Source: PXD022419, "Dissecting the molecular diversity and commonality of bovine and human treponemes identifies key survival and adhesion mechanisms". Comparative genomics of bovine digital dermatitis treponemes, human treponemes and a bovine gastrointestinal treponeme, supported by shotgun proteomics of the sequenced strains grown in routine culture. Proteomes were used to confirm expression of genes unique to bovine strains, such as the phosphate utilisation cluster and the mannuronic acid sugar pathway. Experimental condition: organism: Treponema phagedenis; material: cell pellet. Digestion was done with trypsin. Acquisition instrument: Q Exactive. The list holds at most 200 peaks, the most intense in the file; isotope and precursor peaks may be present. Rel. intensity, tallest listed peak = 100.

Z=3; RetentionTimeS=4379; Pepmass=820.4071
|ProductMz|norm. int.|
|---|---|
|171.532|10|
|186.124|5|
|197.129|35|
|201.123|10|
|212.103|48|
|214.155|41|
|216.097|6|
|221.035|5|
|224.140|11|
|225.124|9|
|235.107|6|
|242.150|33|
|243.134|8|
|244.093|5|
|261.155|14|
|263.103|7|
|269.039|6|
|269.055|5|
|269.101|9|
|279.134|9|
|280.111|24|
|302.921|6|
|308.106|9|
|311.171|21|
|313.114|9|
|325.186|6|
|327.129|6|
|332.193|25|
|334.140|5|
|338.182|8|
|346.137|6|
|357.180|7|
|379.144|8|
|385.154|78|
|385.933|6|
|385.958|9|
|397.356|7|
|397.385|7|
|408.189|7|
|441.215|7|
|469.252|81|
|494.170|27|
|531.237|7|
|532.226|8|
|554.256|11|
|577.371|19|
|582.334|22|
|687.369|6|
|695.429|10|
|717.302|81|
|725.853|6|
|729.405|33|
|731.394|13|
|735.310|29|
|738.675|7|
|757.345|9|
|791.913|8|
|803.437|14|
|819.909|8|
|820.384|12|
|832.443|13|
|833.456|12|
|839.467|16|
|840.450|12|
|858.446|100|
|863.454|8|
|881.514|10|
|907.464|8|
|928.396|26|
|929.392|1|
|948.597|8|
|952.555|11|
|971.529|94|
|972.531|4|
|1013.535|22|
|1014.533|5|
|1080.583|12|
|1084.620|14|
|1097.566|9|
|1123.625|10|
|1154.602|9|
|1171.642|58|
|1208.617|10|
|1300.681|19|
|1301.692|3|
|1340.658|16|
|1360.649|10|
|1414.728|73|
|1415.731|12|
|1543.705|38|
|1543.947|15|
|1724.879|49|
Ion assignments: [(261.155, "y3+"), (332.193, "y4+"), (469.252, "y5+"), (582.334, "y6+"), (729.405, "y7+"), (858.446, "y8+"), (971.529, "y9+"), (1084.620, "y10+"), (1171.642, "y11+"), (1300.681, "y12+"), (1414.728, "y13+"), (1724.879, "y16+"), (242.150, "b2+"), (735.310, "b6+"), (186.124, "y2-H2O+"), (1154.602, "y11-NH3+"), (224.140, "b2-H2O+"), (225.124, "b2-NH3+"), (385.154, "b3-NH3+"), (531.237, "b4-H2O+"), (532.226, "b4-NH3+"), (717.302, "b6-H2O+"), (928.396, "b8-H2O+"), (214.155, "a2+"), (201.123, "int SL"), (212.103, "int PN"), (216.097, "int NE-CO"), (243.134, "int IE"), (244.093, "int NE"), (280.111, "int C[Carbamidomethyl]F-CO"), (308.106, "int C[Carbamidomethyl]F"), (311.171, "int PNV"), (327.129, "int DPN"), (334.140, "int FAD"), (379.144, "int C[Carbamidomethyl]FA"), (494.170, "int C[Carbamidomethyl]FAD"), (554.256, "int PNVNE"), (929.392, "b8-H2O+ isotope"), (972.531, "y9+ isotope"), (1301.692, "y12+ isotope"), (1415.731, "y13+ isotope")]
Rank 1: QLC[Carbamidomethyl]FADPNVNESLIEFLHAGGK [0.99]
Chemical formula: C109H167N29O34S
Share of listed intensity explained: 68%
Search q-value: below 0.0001
Order taken from the database: Q1-L2, C3-D6, P7-V9, G20-K22